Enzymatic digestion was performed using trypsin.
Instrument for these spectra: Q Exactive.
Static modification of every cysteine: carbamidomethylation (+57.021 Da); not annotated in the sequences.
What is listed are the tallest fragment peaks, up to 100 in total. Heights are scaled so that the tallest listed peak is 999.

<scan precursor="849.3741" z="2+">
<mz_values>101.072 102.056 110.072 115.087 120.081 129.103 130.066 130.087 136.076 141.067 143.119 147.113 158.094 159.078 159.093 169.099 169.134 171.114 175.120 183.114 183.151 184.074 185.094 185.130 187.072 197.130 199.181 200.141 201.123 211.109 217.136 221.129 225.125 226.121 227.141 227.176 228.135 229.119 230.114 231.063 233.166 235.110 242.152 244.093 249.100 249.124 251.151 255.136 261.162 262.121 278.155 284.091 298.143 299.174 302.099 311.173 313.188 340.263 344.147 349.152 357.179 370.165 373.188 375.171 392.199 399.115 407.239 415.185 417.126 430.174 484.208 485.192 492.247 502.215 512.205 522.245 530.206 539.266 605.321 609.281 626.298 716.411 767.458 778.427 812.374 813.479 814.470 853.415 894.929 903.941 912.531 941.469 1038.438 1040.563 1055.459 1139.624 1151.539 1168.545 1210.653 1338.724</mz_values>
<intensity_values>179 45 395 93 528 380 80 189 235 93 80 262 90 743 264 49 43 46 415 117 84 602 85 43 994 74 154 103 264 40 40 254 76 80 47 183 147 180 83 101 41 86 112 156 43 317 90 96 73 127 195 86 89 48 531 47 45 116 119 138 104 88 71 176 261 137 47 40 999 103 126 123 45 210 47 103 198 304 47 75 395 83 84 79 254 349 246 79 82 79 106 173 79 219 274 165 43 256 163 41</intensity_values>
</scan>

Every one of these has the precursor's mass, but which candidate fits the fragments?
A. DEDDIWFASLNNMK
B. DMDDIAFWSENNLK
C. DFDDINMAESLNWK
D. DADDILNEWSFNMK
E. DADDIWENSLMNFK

Candidate D. Matching the b and y ions to the spectrum gives 3 for A, 1 for B, 1 for C, 12 for D and 8 for E.

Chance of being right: 99%
Annotated peaks: 102.06 -> Imm-E, 120.08 -> Imm-F, 129.10 -> y1-H2O, 130.09 -> y1-NH3, 147.11 -> y1, 159.08 -> a2, 159.09 -> Imm-W, 187.07 -> b2, 199.18 -> internal IL-CO, 200.14 -> internal LN-CO, 201.12 -> internal DI-CO, 227.18 -> internal IL, 228.14 -> internal LN, 229.12 -> internal DI, 231.06 -> internal DD, 235.11 -> internal SF, 244.09 -> internal NE, 262.12 -> internal FN, 278.16 -> y2, 284.09 -> b3-H2O, 302.10 -> b3, 344.15 -> internal DDI, 349.15 -> internal SFN, 357.18 -> internal LNE, 375.17 -> y3-NH3, 392.20 -> y3, 399.12 -> b4-H2O, 415.19 -> internal ADDI, 417.13 -> b4, 430.17 -> internal NEW, 502.22 -> a5, 512.21 -> b5-H2O, 522.25 -> y4-NH3, 530.21 -> b5, 539.27 -> y4, 626.30 -> y5, 812.37 -> y6, 1038.44 -> y8-NH3, 1055.46 -> y8, 1168.55 -> y9